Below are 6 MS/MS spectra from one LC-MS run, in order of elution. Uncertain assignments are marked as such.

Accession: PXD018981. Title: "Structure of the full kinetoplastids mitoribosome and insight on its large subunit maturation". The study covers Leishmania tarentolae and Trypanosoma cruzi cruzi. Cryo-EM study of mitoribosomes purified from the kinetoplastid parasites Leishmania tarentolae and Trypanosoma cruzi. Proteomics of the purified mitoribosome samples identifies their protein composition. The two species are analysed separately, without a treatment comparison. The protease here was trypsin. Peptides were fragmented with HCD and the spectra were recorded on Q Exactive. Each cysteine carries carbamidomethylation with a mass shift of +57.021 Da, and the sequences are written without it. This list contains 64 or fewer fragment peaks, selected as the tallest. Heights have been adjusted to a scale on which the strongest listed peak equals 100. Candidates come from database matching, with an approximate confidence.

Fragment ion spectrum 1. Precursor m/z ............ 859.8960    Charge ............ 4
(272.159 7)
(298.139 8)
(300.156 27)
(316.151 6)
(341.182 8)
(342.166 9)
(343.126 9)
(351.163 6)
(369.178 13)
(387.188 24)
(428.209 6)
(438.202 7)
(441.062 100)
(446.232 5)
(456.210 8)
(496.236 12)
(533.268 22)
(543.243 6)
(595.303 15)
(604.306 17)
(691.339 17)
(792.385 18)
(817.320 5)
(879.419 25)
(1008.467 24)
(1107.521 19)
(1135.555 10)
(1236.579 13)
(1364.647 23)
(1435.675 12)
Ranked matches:
1. ADLSSSN(deam)GSTSSAPQKGGAGTHAGAEVESTSASAAER via the M+2 peak - likely
2. ADLSSSNGSTSSAPQ(deam)KGGAGTHAGAEVESTSASAAER via the M+2 peak - unlikely
Observed mass: 3435.555 Da (M+2 peak)
Annotation, assuming the first:
272.159,a3
298.139,int. DLS-H2O
300.156,b3
316.151,int. DLS
369.178,b4-H2O
387.188,b4
446.232,y4
456.210,b5-H2O
533.268,y5
543.243,b6-H2O
604.306,y6
691.339,y7
792.385,y8
879.419,y9
1008.467,y10
1107.521,y11
1236.579,y12
1364.647,y14
1435.675,y15

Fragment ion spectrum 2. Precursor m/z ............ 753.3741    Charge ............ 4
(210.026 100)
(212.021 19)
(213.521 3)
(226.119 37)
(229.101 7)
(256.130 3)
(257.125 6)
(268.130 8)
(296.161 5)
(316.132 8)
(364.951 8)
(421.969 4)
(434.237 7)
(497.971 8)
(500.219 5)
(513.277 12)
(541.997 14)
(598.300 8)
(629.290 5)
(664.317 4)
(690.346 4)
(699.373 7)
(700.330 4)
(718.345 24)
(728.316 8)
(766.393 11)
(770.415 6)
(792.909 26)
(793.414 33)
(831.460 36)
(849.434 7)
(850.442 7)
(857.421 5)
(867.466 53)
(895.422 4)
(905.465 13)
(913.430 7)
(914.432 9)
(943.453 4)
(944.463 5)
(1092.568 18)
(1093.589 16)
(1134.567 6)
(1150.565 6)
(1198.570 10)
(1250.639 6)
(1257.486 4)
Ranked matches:
1. GKPMPSPAM(ox)PSTPPTTYSAPQPASVHAASK via the M+3 peak - probable
Molecular formula: C131H207N35O42S2
Observed mass: 3009.467 Da (M+3 peak)
Order taken from the database: G1-S6, P7-A8, P10-T12, P13-Y17, S18-A19, P20-Q21, S24-V25, H26-K30
Annotation:
256.130,int. SPA
296.161,int. TPP
316.132,int. MPS
434.237,y9++
500.219,int. PSPAM(ox)
513.277,y5
598.300,b6
699.373,y7
766.393,b8
770.415,y8
850.442,y9-NH3
867.466,y9
895.422,b9-H2O
905.465,y18++
913.430,b9
914.432,b18-NH3++
1092.568,y11
1198.570,b12
1250.639,y13

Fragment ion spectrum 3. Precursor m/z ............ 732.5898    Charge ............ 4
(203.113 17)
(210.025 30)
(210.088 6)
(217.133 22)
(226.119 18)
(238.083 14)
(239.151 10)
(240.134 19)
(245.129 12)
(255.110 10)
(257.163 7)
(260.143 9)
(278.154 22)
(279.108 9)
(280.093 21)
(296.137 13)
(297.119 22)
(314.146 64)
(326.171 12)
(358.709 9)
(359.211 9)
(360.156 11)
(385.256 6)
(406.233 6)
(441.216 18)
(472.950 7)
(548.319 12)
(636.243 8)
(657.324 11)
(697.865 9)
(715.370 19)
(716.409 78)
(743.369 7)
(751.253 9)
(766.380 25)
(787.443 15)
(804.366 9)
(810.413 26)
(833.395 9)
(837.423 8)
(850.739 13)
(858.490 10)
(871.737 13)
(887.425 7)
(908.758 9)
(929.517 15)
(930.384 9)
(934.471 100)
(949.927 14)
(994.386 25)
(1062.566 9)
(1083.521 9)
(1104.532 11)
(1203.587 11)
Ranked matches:
1. NAQPFDM(ox)EDKDPQGFQKPAPEVYMK via the M+1 peak - probable
Molecular formula: C129H192N32O42S2
Observed mass: 2926.330 Da (M+1 peak)
Order taken from the database: N1-Q3, P4-D11, P12-Q13, G14-Q16, P20-V22, M24-K25
Annotation:
260.143,y2-H2O
278.154,y2
296.137,b3-H2O
297.119,b3-NH3
314.146,b3
326.171,int. PEV
360.156,int. PFD
441.216,y3
657.324,int. PAPEVY
697.865,y12++
766.380,y6
810.413,y14++
837.423,y7
871.737,y22+++
934.471,y8
1062.566,y9

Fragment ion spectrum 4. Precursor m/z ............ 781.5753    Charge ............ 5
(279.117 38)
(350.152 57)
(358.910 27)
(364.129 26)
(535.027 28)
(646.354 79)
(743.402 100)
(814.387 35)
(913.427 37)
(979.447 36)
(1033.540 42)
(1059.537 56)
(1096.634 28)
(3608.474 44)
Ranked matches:
1. RAAAMGAQQEAHFEQQAMFAELGGPGGTGATSPPLSSSR via the M+2 peak - possible
Observed mass: 3902.840 Da (M+2 peak)
Annotation:
279.117,int. MF
350.152,int. AMF
646.354,y6
743.402,y7
913.427,b17++
1059.537,y11

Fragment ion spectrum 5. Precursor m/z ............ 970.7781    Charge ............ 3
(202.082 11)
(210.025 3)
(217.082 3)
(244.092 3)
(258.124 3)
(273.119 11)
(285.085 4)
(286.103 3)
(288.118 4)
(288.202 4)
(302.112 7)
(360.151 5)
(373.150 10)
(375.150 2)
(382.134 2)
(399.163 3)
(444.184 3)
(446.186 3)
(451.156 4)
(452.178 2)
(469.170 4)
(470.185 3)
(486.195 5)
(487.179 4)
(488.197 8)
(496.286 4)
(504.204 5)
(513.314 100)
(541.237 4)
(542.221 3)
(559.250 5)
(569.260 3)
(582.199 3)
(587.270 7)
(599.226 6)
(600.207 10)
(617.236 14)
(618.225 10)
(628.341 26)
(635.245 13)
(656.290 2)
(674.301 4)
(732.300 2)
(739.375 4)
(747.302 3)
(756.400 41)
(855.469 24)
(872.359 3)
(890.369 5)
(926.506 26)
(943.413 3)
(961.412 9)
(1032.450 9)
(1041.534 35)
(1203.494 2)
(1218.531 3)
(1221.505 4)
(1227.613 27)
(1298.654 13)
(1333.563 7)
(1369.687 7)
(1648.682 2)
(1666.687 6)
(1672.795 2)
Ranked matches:
1. SNASGSMP(ox)STSDVSSEAAWDAVQDPQLR via the M+1 peak - likely
2. SNASGSM(ox)PSTSDVSSEAAWDAVQDPQLR via the M+1 peak - unlikely
Same sequence; the site is what is uncertain.
Observed mass: 2909.312 Da (M+1 peak)
Annotation, assuming the first:
202.082,b2
217.082,int. SE
244.092,int. QD
258.124,int. AW
273.119,b3
288.118,int. SEA
288.202,y2
302.112,int. WD
360.151,b4
373.150,int. AWD
375.150,int. SSEA
399.163,b5-H2O
486.195,b6-H2O
487.179,b6-NH3
496.286,y4-NH3
504.204,b6
513.314,y4
617.236,b7-H2O
618.225,b7-NH3
628.341,y5
635.245,b7
739.375,y6-NH3
756.400,y6
855.469,y7
926.506,y8
1041.534,y9
1227.613,y10
1298.654,y11
1369.687,y12
1672.795,y15

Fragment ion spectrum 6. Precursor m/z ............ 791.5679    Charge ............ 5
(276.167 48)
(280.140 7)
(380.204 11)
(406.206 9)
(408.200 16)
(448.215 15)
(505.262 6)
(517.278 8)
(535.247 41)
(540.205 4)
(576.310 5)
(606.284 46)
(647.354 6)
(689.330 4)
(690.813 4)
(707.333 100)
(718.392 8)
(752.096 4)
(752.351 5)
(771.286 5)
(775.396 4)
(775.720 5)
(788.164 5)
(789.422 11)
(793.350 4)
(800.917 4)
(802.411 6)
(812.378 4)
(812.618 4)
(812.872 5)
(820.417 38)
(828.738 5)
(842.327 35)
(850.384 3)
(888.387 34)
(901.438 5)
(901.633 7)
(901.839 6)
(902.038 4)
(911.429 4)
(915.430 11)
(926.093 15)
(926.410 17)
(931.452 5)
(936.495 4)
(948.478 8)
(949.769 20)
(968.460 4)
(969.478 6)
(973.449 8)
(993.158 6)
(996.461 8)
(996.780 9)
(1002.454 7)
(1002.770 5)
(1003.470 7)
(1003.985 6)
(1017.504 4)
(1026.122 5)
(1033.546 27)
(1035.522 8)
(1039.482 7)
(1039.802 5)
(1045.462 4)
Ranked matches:
1. HSDAESSGAPKQNAFGFMDADRLDDLAASQLTASGDTR via the M+1 peak - probable
Molecular formula: C163H254N50O63S
Observed mass: 3952.803 Da (M+1 peak)
Order taken from the database: H1-E5, S6-G8, P10-A14, F15-D25, G35-D36, T37-R38
Annotation:
276.167,y2
448.215,y4
535.247,y5
540.205,b5
606.284,y6
689.330,y7-H2O
690.813,b14++
707.333,y7
752.351,y15-NH3++
771.286,b8
802.411,y8-H2O
820.417,y8
842.327,b9
888.387,b25+++
926.093,b26+++
931.452,y9-NH3
948.478,y9
949.769,b27+++
973.449,b28+++
1002.454,b29+++
1017.504,y10-H2O